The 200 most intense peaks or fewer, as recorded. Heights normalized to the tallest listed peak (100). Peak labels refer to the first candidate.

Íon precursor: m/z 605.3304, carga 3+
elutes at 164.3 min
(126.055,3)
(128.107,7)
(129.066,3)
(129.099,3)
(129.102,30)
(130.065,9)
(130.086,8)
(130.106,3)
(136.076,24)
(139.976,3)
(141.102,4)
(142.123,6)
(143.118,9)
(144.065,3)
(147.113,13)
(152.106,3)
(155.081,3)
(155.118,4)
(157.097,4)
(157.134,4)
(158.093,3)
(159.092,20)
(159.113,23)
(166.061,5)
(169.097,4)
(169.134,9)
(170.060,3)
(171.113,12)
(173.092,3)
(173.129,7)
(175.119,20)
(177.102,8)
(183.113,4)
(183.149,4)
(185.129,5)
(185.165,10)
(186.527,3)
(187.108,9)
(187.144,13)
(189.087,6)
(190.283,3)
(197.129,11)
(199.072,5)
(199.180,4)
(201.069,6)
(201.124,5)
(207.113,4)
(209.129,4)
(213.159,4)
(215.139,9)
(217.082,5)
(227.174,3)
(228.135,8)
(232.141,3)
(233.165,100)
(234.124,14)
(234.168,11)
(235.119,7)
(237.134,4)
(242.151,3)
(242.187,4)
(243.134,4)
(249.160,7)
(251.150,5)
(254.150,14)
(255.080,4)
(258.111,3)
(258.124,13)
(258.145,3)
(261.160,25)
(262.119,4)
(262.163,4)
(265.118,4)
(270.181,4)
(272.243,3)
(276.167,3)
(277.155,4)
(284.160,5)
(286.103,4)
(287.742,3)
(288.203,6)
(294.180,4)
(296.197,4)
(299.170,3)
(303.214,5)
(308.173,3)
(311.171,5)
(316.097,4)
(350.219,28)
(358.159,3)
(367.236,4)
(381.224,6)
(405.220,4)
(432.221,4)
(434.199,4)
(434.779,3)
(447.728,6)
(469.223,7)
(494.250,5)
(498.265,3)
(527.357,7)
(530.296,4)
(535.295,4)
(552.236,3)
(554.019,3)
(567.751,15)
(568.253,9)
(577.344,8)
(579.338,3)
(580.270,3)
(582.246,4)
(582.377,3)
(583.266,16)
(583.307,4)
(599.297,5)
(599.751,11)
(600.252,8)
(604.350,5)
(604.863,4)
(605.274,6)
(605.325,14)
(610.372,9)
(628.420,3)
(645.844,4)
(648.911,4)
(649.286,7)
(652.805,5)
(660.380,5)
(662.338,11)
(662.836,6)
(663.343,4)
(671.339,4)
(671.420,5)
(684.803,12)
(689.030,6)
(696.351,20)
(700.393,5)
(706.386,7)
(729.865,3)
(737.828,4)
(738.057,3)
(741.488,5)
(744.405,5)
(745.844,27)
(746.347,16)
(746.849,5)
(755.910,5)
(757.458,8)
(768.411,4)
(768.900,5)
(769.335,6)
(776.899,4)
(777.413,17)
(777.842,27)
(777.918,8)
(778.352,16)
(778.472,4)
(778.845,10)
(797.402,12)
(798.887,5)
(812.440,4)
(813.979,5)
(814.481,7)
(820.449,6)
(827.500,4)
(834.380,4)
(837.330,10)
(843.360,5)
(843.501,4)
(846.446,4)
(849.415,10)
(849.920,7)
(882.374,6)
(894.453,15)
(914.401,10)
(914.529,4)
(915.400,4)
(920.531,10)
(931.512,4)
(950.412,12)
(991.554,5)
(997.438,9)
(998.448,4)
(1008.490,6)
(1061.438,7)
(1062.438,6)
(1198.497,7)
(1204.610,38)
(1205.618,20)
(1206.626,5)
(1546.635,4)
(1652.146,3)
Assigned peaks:
  136.076 Imm-Y
  158.093 y1-NH3
  175.119 y1
  233.165 a2
  234.168 a2 isotope
  235.119 y3++
  261.160 b2
  262.163 b2 isotope
  311.171 internal PVN
  350.219 internal VLH
  447.728 y7++
  469.223 y3
  582.377 a5
  583.266 y4
  610.372 b5
  662.338 y11-H2O++
  662.836 y11-H2O++ isotope
  663.343 y11-H2O++ 2nd isotope
  671.339 y11++
  696.351 y5
  768.411 y13-H2O++
  768.900 y13-NH3++
  777.413 y13++
  777.918 y13++ isotope
  797.402 y6
  820.449 b14++
  894.453 y7
  920.531 b8
  1008.490 y8
  1204.610 y10
  1205.618 y10 isotope
  1206.626 y10 2nd isotope
Call: FIVLHPVNPTLNYMR
Assignment confidence: secure, 99%
Next best: -
PTMs: none
Formula: C85H132N22O20S
Error: -0.8 ppm
Intensity explained: 31%
Backbone bonds with an ion: 10 of 14
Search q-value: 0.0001
Measured neutral mass: 1812.969 Da
Residues whose order the peaks leave open: F1-I2, V3-L4, P6-V7, Y13-M14
Further peaks fit a co-eluting peptide: FLWAVHM(ox)ADENYRF (3+), giving y4 599.297, y6 843.360, y7 914.401, y8 1061.438, y9 1198.497

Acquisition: Organism(s): Drosophila melanogaster. The sample: strain: S2R+; material: cells; genotype: control knockdown (lacZ dsRNA). Protein digestion was performed with trypsin. Fragmentation: HCD; instrument: Q Exactive Plus.